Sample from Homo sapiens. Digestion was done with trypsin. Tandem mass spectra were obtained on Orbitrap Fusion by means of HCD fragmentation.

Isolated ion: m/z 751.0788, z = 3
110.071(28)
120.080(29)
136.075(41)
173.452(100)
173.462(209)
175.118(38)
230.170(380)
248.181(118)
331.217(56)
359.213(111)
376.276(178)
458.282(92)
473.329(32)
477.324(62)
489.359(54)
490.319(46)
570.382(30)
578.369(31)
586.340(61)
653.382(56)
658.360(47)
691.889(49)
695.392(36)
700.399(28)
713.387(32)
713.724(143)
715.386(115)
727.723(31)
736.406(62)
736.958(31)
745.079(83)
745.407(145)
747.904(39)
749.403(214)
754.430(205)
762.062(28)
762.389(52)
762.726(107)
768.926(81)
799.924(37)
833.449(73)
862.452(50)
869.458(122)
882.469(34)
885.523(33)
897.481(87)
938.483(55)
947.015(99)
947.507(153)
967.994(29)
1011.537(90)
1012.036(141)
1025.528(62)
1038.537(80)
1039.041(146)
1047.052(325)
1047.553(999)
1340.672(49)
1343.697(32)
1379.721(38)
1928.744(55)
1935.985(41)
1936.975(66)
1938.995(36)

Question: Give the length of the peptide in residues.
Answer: The peptide has 12 residues.

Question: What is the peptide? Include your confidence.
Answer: (tmt)-EVQEFYK(tmt)DTYNK(tmt)
Chance of being right: 99%
Close rivals: -

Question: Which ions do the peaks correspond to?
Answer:
120.080 → Imm-F
136.075 → Imm-Y
230.170 → intact tag
331.217 → a1
359.213 → b1
376.276 → y1
458.282 → b2
490.319 → y2
586.340 → b3
653.382 → y3
691.889 → b7^2
695.392 → y7^2
715.386 → b4
745.079 → p-H2O^3
745.407 → p-NH3^3
749.403 → b8^2
754.430 → y4
768.926 → y8^2
799.924 → b9^2
833.449 → y9^2
862.452 → b5
869.458 → y5
897.481 → y10^2
938.483 → b11^2
947.015 → y11^2